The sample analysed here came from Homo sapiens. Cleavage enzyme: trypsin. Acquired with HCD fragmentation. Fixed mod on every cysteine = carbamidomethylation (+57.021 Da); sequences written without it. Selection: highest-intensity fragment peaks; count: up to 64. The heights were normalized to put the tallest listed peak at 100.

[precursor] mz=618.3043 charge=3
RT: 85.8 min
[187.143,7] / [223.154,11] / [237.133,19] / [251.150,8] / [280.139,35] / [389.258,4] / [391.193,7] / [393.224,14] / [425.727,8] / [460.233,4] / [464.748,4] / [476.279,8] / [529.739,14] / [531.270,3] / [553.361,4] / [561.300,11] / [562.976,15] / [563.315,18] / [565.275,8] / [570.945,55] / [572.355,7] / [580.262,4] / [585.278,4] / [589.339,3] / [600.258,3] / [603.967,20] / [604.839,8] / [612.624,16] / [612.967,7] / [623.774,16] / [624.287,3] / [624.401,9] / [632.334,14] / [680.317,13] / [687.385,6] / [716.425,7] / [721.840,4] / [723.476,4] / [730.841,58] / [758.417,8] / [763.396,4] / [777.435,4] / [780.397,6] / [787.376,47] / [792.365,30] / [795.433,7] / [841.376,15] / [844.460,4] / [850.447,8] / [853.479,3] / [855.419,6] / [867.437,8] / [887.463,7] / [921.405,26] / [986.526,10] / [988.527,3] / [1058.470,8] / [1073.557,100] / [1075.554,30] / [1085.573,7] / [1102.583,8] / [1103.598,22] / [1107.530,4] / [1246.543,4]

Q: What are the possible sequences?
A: [Carbamyl]-VHITLSTHECAGLSER
Conf.: 0.99

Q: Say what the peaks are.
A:
223.154,int(HI-CO)
251.150,int(HI)
280.139,b2+
391.193,y3+
393.224,b3+
529.739,y9++
531.270,b9++
561.300,y5+
570.945,y15+++
580.262,y10++
589.339,b5-H2O+
612.624,precursor-NH3+++
623.774,y11++
632.334,y6+
680.317,y12++
721.840,y13-H2O++
730.841,y13++
787.376,y14++
792.365,y7+
795.433,b7+
921.405,y8+
1058.470,y9+
1246.543,y11+